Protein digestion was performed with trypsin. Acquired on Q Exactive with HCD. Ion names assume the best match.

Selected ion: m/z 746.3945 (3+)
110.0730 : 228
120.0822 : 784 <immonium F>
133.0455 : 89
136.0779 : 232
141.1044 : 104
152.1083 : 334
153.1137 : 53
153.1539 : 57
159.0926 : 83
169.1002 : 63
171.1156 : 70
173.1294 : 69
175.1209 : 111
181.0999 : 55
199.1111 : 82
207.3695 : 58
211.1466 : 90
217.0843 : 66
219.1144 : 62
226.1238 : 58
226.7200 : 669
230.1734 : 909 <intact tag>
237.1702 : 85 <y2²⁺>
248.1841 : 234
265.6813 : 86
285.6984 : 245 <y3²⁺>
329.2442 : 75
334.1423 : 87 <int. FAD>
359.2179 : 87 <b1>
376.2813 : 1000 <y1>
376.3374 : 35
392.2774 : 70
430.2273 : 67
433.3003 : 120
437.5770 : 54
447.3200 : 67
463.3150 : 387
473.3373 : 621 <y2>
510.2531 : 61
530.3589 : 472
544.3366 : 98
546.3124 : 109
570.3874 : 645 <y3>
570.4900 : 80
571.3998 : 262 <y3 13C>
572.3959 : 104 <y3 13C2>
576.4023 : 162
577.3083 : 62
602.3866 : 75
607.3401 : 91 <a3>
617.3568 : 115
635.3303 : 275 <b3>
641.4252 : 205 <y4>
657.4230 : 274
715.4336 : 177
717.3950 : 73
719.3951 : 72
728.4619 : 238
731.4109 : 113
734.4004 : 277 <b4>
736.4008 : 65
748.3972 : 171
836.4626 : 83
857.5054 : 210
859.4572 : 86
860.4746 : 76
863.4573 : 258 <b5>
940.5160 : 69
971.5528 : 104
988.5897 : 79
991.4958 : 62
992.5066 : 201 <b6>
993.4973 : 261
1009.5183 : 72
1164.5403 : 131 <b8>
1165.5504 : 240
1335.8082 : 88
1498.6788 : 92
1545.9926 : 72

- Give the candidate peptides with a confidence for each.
  (+229.16)-EFEVEEDGFADVAPPK(+229.16) - very high

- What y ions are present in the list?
  y1, y2, y3 and y4.

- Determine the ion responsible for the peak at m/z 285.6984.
  The peak at m/z 285.6984 is the ion y3²⁺, which here means the last 3 residues (PPK), charge 2+.

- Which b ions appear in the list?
  b1, b3, b4, b5, b6 and b8.

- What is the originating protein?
  RNA-binding protein CP29B, chloroplastic (CP29B, Q9ZUU4), residues 68 to 83 (not unique: other genes encoding it, 2).